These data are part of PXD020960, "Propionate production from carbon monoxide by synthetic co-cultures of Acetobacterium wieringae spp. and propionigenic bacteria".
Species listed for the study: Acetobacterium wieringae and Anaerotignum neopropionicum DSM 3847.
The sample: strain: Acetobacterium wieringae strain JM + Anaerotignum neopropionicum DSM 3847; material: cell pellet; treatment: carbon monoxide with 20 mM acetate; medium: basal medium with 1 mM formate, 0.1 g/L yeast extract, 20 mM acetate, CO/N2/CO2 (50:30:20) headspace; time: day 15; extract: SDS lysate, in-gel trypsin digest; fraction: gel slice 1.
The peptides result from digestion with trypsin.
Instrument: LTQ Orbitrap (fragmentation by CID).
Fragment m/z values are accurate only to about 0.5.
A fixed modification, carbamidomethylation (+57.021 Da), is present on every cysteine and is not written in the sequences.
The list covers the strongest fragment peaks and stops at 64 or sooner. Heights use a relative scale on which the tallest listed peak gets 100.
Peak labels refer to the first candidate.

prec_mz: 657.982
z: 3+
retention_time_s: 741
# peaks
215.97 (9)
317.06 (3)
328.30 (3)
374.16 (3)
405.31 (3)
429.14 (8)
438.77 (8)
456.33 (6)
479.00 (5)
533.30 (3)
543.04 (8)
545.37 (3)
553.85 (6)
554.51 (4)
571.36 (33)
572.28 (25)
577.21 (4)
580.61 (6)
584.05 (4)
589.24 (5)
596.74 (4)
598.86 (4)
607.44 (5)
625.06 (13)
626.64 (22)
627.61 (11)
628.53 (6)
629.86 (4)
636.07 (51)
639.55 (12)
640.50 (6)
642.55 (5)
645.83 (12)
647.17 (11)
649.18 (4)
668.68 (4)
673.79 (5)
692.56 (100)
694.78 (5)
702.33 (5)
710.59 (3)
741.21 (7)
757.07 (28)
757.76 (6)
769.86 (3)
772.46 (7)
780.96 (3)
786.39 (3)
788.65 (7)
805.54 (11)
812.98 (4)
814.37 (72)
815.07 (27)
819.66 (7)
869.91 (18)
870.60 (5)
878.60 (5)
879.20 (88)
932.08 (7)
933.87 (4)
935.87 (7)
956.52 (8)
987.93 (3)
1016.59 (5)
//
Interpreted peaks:
* 772.46 = y_8
* 956.52 = y_10 +PS
* 543.04 = y_11++ +K
* 571.36 = y_12++ +G
* 636.07 = y_13++ +E
* 692.56 = y_14++ +I
* 814.37 = y_16++ +N[Deamidated]E
* 879.20 = y_17++ +E
* 215.97 = b_2 +TN
* 589.24 = b_5 +EN[Deamidated]E
* 702.33 = b_6 +I
* 1016.59 = b_9 +EGK
* 805.54 = y_16-H2O++
* 869.91 = y_17-H2O++
* 317.06 = a_3
* 757.07 = y_15++ or b_15++
Match: TNEN[Deamidated]EIEGKPSGPASAQNK, 90%
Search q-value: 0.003